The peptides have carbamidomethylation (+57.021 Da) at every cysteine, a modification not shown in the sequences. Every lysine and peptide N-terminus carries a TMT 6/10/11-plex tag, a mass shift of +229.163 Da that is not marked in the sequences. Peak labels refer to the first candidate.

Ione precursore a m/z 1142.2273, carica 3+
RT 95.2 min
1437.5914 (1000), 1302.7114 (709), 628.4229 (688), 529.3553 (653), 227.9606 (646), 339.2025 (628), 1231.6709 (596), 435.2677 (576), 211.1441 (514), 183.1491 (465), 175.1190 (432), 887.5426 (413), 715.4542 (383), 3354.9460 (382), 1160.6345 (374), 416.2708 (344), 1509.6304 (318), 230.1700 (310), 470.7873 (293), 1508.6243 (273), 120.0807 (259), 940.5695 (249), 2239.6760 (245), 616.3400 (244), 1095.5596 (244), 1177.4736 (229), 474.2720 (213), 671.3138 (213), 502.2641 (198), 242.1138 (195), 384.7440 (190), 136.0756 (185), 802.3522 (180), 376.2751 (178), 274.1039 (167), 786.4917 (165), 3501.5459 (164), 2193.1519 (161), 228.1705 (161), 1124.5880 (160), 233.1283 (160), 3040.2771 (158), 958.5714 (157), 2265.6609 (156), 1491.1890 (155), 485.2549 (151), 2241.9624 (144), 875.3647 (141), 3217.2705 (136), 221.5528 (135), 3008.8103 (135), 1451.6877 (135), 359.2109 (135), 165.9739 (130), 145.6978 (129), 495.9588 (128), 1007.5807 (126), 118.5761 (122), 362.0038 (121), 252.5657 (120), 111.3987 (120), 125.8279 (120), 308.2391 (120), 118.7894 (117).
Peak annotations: {"175.1190": "y1 +R", "485.2549": "y3 +YF", "671.3138": "y5 +GE", "802.3522": "y6 +M", "1177.4736": "y10", "1437.5914": "y12 +PY", "1508.6243": "y13 +A", "416.2708": "b2 +SV", "529.3553": "b3 +I", "628.4229": "b4 +V", "715.4542": "b5 +S", "786.4917": "b6 +A", "887.5426": "b7 +T", "958.5714": "b8 +A", "1160.6345": "b10 +SD", "1231.6709": "b11 +A", "1302.7114": "b12 +A", "940.5695": "b8-H2O", "183.1491": "internal-PL-CO", "211.1441": "internal-PL", "274.1039": "internal-ASD", "339.2025": "internal-PLQ", "502.2641": "internal-PLQY", "120.0807": "imm(F)", "136.0756": "imm(Y)", "230.1700": "tag ion", "1509.6304": "y13+i"}
Hits: {"SVIVSATASDAAPLQYLAPYSGCAMGEYFR": "firm, 99%"}
PTMs: only the fixed ones | Calculated mass: 3423.6682 Da | Error: -2.4 ppm | Matched intensity: 59% | Backbone bonds with an ion: 17 of 29 | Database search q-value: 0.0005 | Taxon: Drosophila melanogaster | Peptide ends: one end was not made by the enzyme | Order not shown by the fragments: S1-V2, S9-D10, P13-L17, P19-Y20, S21-A24, G26-E27, Y28-F29

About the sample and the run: Species of origin: Drosophila melanogaster. Conditions of this sample: material: embryos; time: 18-24 h after egg laying; extract: anti-HA immunoprecipitation; mixed conditions: BRWD3-HA IP and Oregon-R control IP, 3 replicates each. Protease for the digest: trypsin. MS/MS on Orbitrap Fusion, fragmentation by HCD.